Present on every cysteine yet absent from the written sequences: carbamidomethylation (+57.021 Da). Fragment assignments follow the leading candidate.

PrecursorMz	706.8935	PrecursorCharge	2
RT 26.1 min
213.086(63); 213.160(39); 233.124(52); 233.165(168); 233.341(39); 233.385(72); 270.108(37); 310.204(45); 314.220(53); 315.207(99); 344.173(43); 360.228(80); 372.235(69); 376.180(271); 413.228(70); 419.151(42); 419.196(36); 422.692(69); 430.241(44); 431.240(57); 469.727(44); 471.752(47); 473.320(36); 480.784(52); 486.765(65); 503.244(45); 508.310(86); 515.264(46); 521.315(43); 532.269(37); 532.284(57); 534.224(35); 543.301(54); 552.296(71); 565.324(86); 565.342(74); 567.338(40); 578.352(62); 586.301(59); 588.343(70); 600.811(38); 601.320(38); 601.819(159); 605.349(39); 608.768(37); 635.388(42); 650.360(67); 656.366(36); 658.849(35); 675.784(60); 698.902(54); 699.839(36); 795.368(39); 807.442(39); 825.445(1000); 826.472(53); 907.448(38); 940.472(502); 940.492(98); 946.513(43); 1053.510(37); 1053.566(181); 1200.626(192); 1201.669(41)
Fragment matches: {"508.310": "y4", "565.342": "y5", "825.445": "y7", "413.228": "y7(2+)", "940.472": "y8", "1053.566": "y9", "1200.626": "y10", "600.811": "y10(2+)", "650.360": "y11(2+)", "213.160": "b2", "360.228": "b3", "473.320": "b4", "588.343": "b5", "807.442": "y7-H2O", "213.086": "internal-DP"}
Putative IDs:
  LVFLDPYGTLFK (99%)
Monoisotopic mass: 1411.7751 Da
Precursor mass error: -1.9 ppm
Intensity explained: 46%
Bonds covered: 7 of 11
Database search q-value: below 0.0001
From protein: Glycosyl transferase group 1 (Amuc_0637, B2UPJ7)
Organism: Akkermansia muciniphila
Observed mass: 1411.772 Da
Order not shown by the fragments: P6-Y7, T9-K12

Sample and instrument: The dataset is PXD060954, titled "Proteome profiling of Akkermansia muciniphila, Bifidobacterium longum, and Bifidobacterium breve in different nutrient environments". The sample is from Akkermansia muciniphila ATCC BAA-835. Recorded for this sample: strain: ATCC BAA-835; treatment: monoculture; medium: BHI base medium; material: cell pellet; time: 24 h. The digest was prepared with trypsin. The peptides were measured on timsTOF Pro.